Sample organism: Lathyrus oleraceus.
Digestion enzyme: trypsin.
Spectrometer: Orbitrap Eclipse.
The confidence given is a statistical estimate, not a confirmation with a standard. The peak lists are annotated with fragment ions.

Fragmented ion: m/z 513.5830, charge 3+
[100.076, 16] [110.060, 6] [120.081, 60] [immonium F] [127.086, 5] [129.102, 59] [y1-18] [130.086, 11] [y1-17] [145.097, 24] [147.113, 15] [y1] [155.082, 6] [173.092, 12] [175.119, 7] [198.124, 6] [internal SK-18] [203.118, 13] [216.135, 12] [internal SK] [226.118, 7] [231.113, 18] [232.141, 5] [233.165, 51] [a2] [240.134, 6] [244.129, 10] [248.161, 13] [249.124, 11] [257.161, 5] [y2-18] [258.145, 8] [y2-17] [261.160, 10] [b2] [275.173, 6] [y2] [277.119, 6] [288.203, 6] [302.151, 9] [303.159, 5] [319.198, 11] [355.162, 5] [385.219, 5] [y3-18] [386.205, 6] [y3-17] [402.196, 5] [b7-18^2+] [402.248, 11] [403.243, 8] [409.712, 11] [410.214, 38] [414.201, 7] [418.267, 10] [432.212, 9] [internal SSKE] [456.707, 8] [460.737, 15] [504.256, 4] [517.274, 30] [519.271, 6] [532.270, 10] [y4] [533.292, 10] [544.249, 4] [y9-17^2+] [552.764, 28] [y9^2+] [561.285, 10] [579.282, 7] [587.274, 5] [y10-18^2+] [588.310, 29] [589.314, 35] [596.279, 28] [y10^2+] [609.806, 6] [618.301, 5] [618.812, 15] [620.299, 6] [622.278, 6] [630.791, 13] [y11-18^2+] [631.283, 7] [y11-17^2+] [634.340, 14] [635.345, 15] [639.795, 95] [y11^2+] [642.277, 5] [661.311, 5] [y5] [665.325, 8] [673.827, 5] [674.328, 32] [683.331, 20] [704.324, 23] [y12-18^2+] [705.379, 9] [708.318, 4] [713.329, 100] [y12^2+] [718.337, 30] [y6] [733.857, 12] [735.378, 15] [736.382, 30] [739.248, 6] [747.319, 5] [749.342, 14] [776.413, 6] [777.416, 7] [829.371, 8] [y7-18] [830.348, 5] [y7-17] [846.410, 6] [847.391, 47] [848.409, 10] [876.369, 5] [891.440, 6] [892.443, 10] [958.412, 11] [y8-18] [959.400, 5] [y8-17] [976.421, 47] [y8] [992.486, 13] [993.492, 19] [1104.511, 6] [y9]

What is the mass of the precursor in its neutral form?
M = (m/z − 1.00728) × 3 = 1537.727 Da.

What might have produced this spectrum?
IFSSKEEGEEQQK (99%)

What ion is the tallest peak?
Identity of m/z 713.329: y12^2+ - the last 12 residues (FSSKEEGEEQQK), charge 2+.

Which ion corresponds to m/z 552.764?
The annotation at m/z 552.764 is y9^2+, which stands for the last 9 residues (KEEGEEQQK), charge 2+.